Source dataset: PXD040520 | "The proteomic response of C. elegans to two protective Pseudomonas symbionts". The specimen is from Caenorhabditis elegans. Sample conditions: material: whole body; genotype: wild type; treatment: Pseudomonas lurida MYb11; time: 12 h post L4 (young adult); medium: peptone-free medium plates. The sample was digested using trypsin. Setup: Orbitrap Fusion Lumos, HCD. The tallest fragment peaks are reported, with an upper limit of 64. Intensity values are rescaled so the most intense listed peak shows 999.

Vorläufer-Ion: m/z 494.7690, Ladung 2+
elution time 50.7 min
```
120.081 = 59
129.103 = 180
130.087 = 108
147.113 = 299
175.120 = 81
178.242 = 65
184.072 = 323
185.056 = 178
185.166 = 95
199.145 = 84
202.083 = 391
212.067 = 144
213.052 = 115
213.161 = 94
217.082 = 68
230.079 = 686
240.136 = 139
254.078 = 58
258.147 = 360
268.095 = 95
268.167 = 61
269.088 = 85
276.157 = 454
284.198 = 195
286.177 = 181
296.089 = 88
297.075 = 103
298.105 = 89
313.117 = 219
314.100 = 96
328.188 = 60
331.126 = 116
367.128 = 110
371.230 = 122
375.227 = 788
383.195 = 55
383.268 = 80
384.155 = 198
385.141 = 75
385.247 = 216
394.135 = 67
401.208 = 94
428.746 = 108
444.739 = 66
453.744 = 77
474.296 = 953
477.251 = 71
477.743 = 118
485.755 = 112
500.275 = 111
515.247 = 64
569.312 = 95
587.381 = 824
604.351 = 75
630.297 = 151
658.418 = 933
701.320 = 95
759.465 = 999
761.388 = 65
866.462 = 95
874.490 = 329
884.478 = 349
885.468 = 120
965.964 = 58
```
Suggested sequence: NDTAIVVEK, confident, 99%
Mods: none
Formula: C42H73N11O16
Theoretical neutral mass: 987.5237 Da
Share of listed intensity explained: 75%
Species: Caenorhabditis elegans
Observed mass: 987.523 Da
Stretches of unproven order: none
Peak annotations:
129.103,y1-18
130.087,y1-17
147.113,y1
185.166,internal IV-28
199.145,internal VV
202.083,a2
212.067,b2-18
213.052,b2-17
213.161,internal IV
217.082,internal DT
230.079,b2
258.147,y2-18
268.167,internal TAI-18
276.157,y2
284.198,internal AIV
286.177,internal TAI
313.117,b3-18
314.100,b3-17
328.188,internal VVE
331.126,b3
371.230,y7-18^2
375.227,y3
383.268,internal AIVV
384.155,b4-18
385.141,b4-17
385.247,internal TAIV
401.208,internal DTAI
428.746,y8-18^2
474.296,y4
515.247,b5
587.381,y5
658.418,y6
759.465,y7
874.490,y8